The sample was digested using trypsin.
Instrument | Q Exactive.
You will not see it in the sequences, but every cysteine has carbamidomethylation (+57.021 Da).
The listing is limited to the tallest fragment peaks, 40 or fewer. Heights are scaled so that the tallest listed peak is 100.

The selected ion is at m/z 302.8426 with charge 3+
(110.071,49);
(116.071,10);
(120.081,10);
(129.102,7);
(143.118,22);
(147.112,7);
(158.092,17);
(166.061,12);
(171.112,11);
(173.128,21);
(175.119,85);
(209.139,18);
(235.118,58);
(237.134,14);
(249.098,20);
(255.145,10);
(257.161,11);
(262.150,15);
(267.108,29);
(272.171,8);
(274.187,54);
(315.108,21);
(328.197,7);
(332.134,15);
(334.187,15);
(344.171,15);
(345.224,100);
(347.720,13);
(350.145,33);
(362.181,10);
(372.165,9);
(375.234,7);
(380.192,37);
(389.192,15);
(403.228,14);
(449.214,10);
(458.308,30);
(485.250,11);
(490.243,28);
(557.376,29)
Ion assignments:
y1 +R	175.119
y2 +V	274.187
y3 +A	345.224
y4 +L	458.308
y5 +V	557.376
y6^2 +H	347.720
b3 +DPH	350.145
b4 +V	449.214
y1-NH3	158.092
y2-NH3	257.161
y3-NH3	328.197
b3-H2O	332.134
int AV-CO	143.118
int AV	171.112
int HV-CO	209.139
int PH	235.118
int HV	237.134
int PHV	334.187
immonium H	110.071
Putative peptide: DPHVLAVR
Confidence in the match: high
Molecular formula: C40H67N13O11
Calculated monoisotopic mass: 905.5083 Da
Mass error: -2.6 ppm
Matched intensity: 65%
Bonds covered: 6 of 7
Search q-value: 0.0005
Neutral mass: 905.506 Da
Stretches of unproven order: D1-P2